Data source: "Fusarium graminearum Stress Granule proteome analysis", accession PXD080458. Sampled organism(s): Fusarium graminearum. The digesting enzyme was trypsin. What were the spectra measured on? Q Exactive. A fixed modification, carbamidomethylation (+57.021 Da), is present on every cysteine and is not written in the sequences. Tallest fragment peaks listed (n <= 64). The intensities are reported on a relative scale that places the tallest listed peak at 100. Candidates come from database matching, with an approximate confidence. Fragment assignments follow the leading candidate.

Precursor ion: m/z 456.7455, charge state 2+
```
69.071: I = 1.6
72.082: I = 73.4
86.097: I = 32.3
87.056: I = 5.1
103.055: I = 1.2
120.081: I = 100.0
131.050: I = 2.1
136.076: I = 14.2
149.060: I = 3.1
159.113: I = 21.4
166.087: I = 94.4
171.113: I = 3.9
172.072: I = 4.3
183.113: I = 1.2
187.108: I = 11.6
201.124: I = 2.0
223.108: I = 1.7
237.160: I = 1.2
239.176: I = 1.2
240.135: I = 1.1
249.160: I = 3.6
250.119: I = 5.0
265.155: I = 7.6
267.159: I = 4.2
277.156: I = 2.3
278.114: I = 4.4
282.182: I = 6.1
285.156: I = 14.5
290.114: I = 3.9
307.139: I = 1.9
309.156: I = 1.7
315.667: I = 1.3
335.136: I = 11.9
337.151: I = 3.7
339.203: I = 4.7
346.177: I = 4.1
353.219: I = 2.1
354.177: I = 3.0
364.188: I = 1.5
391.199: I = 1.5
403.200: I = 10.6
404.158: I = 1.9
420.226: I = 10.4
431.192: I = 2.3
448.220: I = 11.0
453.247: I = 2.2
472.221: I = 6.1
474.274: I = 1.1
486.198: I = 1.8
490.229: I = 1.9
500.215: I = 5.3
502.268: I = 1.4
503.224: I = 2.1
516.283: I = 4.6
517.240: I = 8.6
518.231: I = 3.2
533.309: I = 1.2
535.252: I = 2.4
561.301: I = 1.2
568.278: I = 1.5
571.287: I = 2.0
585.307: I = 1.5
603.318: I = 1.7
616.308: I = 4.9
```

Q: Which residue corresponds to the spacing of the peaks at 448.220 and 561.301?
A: Difference 113.081, in line with leucine or isoleucine (L/I) (residue mass 113.084).

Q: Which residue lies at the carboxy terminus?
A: Phenylalanine (F).

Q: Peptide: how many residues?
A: Peptide length = 8 residues.

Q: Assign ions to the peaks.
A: 166.087 (y1); 265.155 (y2); 171.113 (b2); 285.156 (b3); 448.220 (b4); 561.301 (b5); 431.192 (b4-NH3); 420.226 (a4); 533.309 (a5); 159.113 (int. SV-CO); 172.072 (int. GN); 183.113 (int. IS-H2O); 187.108 (int. SV); 201.124 (int. IS); 249.160 (int. YI-CO); 250.119 (int. NY-CO); 277.156 (int. YI); 278.114 (int. NY); 335.136 (int. GNY); 346.177 (int. YIS-H2O); 364.188 (int. YIS); 391.199 (int. NYI); 72.082 (Imm-V); 86.097 (Imm-L/I); 87.056 (Imm-N); 120.081 (Imm-F); 136.076 (Imm-Y)

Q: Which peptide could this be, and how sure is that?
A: IGNYISVF
Probability: 99%

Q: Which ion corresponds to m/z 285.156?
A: mz=285.156; ion=b3; description=the first 3 residues (IGN), charge 1+